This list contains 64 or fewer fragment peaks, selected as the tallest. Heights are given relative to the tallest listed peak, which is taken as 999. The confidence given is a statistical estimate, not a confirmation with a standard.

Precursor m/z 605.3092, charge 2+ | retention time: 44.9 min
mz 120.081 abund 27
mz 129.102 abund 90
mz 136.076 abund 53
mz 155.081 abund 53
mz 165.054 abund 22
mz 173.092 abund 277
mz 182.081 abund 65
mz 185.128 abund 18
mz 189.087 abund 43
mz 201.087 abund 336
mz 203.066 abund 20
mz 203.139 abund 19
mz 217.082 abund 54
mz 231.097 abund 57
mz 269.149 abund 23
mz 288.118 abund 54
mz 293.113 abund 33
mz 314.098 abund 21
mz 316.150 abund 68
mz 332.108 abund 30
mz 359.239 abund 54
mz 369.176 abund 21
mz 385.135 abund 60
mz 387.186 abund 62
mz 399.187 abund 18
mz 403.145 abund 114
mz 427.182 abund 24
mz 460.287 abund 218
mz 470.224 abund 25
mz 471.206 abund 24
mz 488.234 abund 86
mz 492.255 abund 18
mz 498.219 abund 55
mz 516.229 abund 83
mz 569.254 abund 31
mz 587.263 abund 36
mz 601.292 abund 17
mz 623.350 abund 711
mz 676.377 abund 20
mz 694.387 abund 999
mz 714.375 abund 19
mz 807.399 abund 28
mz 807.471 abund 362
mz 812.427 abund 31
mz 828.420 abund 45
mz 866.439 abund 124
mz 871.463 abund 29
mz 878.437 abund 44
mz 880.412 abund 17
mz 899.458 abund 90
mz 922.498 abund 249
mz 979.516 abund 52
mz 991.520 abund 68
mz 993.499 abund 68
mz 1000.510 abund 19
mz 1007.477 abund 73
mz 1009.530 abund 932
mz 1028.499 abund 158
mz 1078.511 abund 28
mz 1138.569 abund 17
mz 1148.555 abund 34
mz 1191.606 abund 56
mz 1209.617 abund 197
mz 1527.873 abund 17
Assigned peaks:
203.139,y2
359.239,y3
460.287,y4
623.350,y5
694.387,y6
807.471,y7
922.498,y8
1009.530,y9
1138.569,y10
201.087,b2
288.118,b3
403.145,b4
516.229,b5
587.263,b6
1007.477,b9
1078.511,b10
185.128,y2-H2O
676.377,y6-H2O
991.520,y9-H2O
385.135,b4-H2O
498.219,b5-H2O
569.254,b6-H2O
173.092,a2
488.234,a5
1209.617,precursor
189.087,int ES-CO
203.066,int SD
217.082,int ES
314.098,int ESD-H2O
316.150,int SDL
332.108,int ESD
387.186,int SDLA
492.255,int AYTR
136.076,immonium Y
Top candidate: AESDLAYTRAI, high
Modifications: none
Chemical formula: C52H84N14O19
Error: +0.1 ppm
From protein: Spermine synthase (SMS, P52788)
Position in protein: 171-181
Stretches of unproven order: none

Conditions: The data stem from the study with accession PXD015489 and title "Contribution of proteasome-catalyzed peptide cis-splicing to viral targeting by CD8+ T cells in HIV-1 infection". Sampled organism(s): Homo sapiens. Cells lysed, HLA-I complexes immunoprecipitated with W6/32, peptides acid-eluted, RP-HPLC fractionated (odd/even pools without beta2-microglobulin), label-free LC-MS/MS on Orbitrap Fusion Lumos with de novo sequencing. Recorded for this sample: strain: C8166; material: T cell line cells; treatment: uninfected; extract: HLA class I-bound peptides (W6/32 immunoprecipitation). Sample preparation did not include digestion with a protease. Measurements were performed with Orbitrap Fusion Lumos as the instrument.